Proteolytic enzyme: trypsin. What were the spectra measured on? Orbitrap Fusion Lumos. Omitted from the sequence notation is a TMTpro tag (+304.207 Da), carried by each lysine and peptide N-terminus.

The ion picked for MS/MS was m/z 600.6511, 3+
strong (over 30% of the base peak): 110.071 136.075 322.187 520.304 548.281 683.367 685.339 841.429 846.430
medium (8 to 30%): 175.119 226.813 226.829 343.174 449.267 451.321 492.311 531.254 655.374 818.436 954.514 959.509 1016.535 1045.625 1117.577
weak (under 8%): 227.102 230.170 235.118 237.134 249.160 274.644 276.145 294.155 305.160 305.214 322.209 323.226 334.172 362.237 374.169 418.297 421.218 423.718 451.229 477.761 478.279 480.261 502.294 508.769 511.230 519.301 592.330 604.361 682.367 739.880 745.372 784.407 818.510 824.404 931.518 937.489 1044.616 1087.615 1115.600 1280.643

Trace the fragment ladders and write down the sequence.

With a charge of 3+, the precursor at m/z 600.6511 amounts to 1798.931 Da as a neutral molecule.

The y ions, taken from the C-terminus, build up from water plus a proton (19.018):
y1 175.119: +156.101 = R
y2 322.187: +147.068 = F
y3 451.229: +129.042 = E
y4 548.281: +97.052 = P
y5 685.339: +137.058 = H
y6 784.407: +99.068 = V
y7 841.429: +57.022 = G
y8 954.514: +113.085 = L/I
y9 1117.577: +163.063 = Y
y10 1280.643: +163.066 = Y
Between the last y ion and the whole peptide (MH+): 519.30 = perhaps N + T, or Q + S, after taking off the terminal +304.21 (order unknown)

Stepping through the b ions from the N-terminus, beginning from a proton (1.007):
b1 362.237: +361.230 = G with the terminal +304.21
b2 449.267: +87.030 = S
b3 520.304: +71.037 = A
b4 683.367: +163.063 = Y
b5 846.430: +163.063 = Y
b6 959.509: +113.079 = L/I
b7 1016.535: +57.026 = G
b8 1115.600: +99.065 = V

The matching sequence is GSAYYLGVHPEFR, which has a calculated mass of 1798.933 Da. Note that the steps do not separate L from I.

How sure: near certain, 99%
Peak labels: 175.119 = y1, 322.187 = y2, 451.229 = y3, 548.281 = y4, 274.644 = y4++, 685.339 = y5, 343.174 = y5++, 784.407 = y6, 841.429 = y7, 421.218 = y7++, 954.514 = y8, 477.761 = y8++, 1117.577 = y9, 1280.643 = y10, 362.237 = b1, 449.267 = b2, 520.304 = b3, 683.367 = b4, 846.430 = b5, 959.509 = b6, 1016.535 = b7, 1115.600 = b8, 739.880 = b11++, 305.160 = y2-NH3, 531.254 = y4-NH3, 334.172 = y5-H2O++, 824.404 = y7-NH3, 937.489 = y8-NH3, 502.294 = b3-H2O, 492.311 = a3, 655.374 = a4, 818.436 = a5, 931.518 = a6, 1087.615 = a8, 227.102 = int(PE), 235.118 = int(HP), 237.134 = int(VH), 294.155 = int(GVH), 374.169 = int(PEF), 511.230 = int(HPEF), 110.071 = H immonium, 136.075 = Y immonium, 305.214 = tag ion